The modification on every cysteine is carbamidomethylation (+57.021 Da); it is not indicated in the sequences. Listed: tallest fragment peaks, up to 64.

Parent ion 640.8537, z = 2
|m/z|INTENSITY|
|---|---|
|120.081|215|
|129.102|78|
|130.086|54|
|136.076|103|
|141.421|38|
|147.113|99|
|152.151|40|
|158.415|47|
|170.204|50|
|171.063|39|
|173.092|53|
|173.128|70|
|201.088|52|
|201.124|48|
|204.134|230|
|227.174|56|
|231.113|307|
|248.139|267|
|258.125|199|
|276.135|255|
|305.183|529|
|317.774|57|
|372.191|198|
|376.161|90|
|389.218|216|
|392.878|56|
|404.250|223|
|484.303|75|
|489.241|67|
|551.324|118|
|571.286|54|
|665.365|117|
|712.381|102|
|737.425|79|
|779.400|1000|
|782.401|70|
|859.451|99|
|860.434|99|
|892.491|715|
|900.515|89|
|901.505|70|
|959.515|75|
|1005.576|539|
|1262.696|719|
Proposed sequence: QFLINNFVTGK - 0.99
Modified residues: none | Calculated mass: 1279.6925 Da | Mass error: +0.3 ppm | Intensity explained: 72% | Bond coverage: 9 of 10 | Species: Trichoplusia ni | Measured neutral mass: 1279.693 Da | Residues whose order the peaks leave open: Q1-F2
Fragment matches: 120.08 = immonium F, 129.10 = y1-H2O, 130.09 = y1-NH3, 147.11 = y1, 173.13 = int VT-CO, 201.12 = int VT, 204.13 = y2, 227.17 = int LI, 248.14 = a2, 258.13 = b2-H2O, 276.14 = b2, 305.18 = y3, 372.19 = b3-NH3, 376.16 = int NNF, 389.22 = b3, 404.25 = y4, 551.32 = y5, 665.37 = y6, 712.38 = b6-H2O, 779.40 = y7, 859.45 = b7-H2O, 860.43 = b7-NH3, 892.49 = y8, 1005.58 = y9

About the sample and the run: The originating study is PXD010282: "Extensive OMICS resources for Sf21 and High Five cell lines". The study covers Spodoptera frugiperda and Trichoplusia ni. The sample: strain: High Five; material: cells; extract: tryptic peptides, high pH reversed-phase prefractionated; method: MaxQuant Andromeda peak list, HCD FTMS. Digestion: trypsin. Fragment m/z values are singly charged equivalents where a charge could be assigned, and as recorded otherwise.